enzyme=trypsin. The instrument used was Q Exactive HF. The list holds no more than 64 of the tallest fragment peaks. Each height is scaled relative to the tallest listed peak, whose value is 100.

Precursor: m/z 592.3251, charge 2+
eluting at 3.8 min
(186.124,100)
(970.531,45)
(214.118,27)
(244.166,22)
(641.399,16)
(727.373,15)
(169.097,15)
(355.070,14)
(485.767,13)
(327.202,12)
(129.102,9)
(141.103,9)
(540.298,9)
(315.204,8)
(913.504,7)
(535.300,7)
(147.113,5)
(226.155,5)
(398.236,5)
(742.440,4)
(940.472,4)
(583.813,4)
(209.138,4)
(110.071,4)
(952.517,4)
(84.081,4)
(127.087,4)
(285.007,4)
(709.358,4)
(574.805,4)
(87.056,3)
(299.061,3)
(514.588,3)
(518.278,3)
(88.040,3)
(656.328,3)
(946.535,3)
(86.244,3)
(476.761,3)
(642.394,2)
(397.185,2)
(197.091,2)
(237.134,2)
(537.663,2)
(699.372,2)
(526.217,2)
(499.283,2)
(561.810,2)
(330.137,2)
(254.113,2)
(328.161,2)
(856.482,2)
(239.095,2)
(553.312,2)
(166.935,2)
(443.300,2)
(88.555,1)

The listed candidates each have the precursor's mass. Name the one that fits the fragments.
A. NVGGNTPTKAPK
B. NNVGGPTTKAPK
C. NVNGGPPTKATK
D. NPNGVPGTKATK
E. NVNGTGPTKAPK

NVGGNTPTKAPK (A).

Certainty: 0.99
Ions assigned: 84.081 is immonium K-NH3; 87.056 is a1; 129.102 is y1-H2O; 141.103 is int. AP-CO; 147.113 is y1; 169.097 is int. AP; 186.124 is a2; 197.091 is b2-NH3; 214.118 is b2; 226.155 is y2-H2O; 244.166 is y2; 254.113 is b3-NH3; 315.204 is y3; 327.202 is int. PTK; 328.161 is b4; 398.236 is int. PTKA; 443.300 is y4; 476.761 is y10-H2O^2; 485.767 is y10^2; 526.217 is b6-NH3; 535.300 is y11^2; 583.813 is p-NH3^2; 641.399 is y6; 742.440 is y7; 856.482 is y8; 913.504 is y9; 940.472 is b10; 952.517 is y10-H2O; 970.531 is y10